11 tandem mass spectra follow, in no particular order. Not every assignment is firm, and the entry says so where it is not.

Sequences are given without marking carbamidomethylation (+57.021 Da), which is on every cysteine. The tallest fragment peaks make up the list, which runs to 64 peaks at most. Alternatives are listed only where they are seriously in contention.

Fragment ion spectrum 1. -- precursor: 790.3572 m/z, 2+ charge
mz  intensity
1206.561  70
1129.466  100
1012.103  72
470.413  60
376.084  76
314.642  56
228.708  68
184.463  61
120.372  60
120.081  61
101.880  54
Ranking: no confident match

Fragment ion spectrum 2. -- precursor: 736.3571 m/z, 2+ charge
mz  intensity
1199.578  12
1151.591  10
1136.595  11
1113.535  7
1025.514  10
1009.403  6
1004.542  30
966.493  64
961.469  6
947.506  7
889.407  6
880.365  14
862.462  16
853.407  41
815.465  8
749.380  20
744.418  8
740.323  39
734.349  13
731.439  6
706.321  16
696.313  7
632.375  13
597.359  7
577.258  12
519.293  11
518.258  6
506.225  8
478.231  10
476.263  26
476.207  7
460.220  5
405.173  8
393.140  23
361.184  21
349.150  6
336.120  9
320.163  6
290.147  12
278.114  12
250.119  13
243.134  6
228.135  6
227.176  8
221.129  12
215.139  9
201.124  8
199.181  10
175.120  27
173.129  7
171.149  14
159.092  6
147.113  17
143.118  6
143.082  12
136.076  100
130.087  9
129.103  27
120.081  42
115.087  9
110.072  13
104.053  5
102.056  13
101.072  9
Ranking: {"AAESSYLCIPGFR at M+1": "90%"}
PTMs: only the fixed ones; Calculated mass: 1469.6973 Da; Order taken from the database: E3-Y6, C8-I9, P10-F12
Assigned peaks:
102.056 immonium E
115.087 a2
120.081 immonium F
136.076 immonium Y
143.082 b2
175.120 y1
476.263 y4
749.380 y6
862.462 y7

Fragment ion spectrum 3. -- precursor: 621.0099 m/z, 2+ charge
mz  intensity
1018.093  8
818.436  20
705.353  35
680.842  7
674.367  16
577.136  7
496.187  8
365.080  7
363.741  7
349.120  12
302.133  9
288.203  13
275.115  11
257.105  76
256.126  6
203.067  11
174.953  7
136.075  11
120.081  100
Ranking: unidentified

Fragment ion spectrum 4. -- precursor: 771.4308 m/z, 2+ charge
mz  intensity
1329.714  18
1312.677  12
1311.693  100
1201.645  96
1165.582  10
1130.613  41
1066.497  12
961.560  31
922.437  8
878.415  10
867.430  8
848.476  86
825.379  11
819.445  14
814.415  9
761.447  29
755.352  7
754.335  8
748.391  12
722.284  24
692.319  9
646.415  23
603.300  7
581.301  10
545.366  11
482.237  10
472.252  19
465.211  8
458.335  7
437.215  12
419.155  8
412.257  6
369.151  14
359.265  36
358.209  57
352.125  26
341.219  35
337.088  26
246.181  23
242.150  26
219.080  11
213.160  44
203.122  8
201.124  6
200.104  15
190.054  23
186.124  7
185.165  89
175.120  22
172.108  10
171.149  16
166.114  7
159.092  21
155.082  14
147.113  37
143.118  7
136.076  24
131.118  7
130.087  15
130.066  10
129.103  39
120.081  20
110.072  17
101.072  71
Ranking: no confident match

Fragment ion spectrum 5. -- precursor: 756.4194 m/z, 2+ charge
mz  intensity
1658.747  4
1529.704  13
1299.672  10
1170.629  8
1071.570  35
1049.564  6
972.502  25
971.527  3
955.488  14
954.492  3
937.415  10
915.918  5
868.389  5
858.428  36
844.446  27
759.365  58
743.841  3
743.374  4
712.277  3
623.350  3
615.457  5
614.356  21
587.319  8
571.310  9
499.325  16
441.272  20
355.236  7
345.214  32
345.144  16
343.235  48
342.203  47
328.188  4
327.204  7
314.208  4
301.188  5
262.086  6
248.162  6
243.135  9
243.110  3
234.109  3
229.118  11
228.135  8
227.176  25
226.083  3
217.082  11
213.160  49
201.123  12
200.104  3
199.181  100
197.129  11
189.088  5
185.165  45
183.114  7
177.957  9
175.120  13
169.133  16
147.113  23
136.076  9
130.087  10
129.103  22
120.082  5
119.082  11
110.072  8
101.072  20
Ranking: no confident match

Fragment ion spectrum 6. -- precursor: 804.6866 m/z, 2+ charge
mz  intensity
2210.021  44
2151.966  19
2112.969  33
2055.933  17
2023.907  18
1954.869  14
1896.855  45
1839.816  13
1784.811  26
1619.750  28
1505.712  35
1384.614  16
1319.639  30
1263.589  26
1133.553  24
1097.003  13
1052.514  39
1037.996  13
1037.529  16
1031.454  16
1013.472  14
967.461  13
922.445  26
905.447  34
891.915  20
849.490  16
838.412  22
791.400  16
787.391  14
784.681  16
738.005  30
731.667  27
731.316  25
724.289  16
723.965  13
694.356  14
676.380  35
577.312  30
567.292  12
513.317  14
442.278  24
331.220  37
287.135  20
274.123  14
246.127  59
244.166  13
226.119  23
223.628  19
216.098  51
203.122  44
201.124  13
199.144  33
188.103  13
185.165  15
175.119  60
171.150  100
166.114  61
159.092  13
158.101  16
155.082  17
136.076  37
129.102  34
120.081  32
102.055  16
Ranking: no peptide assigned

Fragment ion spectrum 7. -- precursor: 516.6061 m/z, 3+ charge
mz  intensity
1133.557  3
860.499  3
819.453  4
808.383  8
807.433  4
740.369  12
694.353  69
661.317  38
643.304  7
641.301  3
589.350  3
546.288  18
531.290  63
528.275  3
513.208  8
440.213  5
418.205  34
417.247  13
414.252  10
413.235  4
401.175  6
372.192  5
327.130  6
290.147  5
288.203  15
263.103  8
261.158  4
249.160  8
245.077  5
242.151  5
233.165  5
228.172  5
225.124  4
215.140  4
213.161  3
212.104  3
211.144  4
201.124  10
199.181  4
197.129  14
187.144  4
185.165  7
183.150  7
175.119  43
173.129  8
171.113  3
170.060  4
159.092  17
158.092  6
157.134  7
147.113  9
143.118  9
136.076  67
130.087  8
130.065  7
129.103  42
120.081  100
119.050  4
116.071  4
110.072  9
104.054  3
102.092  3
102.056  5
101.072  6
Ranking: none found

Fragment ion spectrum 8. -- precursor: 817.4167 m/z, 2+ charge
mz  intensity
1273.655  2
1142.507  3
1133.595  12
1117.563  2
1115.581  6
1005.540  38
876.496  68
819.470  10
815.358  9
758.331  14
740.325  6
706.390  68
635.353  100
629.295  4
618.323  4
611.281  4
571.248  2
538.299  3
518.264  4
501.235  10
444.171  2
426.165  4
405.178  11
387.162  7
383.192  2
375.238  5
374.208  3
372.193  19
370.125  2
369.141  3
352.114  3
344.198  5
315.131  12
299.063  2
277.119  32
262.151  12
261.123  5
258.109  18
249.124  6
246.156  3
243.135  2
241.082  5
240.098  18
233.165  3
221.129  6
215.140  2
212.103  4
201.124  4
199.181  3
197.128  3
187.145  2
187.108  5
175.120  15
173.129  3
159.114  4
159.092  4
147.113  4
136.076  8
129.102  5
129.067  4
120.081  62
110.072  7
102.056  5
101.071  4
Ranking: no confident match

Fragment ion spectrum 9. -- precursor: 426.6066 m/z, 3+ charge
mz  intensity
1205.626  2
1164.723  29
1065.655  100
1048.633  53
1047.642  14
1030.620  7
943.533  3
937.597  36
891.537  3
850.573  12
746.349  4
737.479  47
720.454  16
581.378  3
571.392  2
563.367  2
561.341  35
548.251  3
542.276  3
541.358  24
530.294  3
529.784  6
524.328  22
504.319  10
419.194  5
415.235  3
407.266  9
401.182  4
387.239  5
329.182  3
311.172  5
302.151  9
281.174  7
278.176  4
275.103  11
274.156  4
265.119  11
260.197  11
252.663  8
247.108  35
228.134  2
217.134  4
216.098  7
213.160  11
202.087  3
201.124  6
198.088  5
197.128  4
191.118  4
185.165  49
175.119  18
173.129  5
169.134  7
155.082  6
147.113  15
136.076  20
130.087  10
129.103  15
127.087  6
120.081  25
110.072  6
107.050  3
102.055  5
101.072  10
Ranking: {"LVQSLPVPLRR": "98%"}
PTMs: none; Calculated mass: 1276.7979 Da; Precursor error: +0.0 ppm; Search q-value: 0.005; Order taken from the database: S4-L5, P6-V7, P8-R10
Assigned peaks:
101.072 immonium Q
169.134 int. PV-CO
173.129 int. SL-CO
175.119 y1
185.165 a2
197.128 int. PV
198.088 int. QS-H2O
201.124 int. SL
213.160 b2
216.098 int. QS
228.134 int. VQ
311.172 int. QSL-H2O
329.182 int. QSL
407.266 int. LPVP
524.328 y4-NH3
541.358 y4
563.367 int. PVPLR
720.454 y6-NH3
737.479 y6
937.597 y8
1047.642 y9-H2O
1048.633 y9-NH3
1065.655 y9
1164.723 y10

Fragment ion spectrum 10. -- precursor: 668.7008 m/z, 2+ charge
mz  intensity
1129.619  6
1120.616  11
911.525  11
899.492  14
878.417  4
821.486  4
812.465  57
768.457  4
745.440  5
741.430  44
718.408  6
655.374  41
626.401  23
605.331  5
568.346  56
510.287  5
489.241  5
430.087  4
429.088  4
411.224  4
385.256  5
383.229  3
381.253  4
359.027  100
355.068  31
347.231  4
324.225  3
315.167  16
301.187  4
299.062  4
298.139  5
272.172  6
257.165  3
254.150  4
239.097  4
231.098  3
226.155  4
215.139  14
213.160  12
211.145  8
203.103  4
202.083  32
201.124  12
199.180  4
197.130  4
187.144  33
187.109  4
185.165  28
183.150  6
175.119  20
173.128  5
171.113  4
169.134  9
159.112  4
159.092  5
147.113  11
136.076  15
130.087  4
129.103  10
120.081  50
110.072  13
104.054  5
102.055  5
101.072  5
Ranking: not identified

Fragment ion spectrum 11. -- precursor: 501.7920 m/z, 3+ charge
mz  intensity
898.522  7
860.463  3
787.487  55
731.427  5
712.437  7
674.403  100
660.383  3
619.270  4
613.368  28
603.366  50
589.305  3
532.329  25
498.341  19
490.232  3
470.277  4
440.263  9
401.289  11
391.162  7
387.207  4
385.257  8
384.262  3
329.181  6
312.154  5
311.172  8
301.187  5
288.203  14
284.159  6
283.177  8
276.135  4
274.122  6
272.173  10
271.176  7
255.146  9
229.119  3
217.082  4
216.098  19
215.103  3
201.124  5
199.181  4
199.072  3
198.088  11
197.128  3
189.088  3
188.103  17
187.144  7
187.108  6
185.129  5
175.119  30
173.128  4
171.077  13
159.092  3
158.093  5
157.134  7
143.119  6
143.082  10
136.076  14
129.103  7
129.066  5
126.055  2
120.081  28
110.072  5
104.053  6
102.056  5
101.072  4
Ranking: not identified

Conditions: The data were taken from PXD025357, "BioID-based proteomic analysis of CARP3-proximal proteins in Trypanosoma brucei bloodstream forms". Material from Trypanosoma brucei was analysed. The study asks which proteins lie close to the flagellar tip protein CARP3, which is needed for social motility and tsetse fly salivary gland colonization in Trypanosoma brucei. Proteolysis was carried out with trypsin. The mass spectrometer was Q Exactive. These are deconvoluted peaks, so an ion of higher charge, the precursor included, can appear at its 1+ m/z.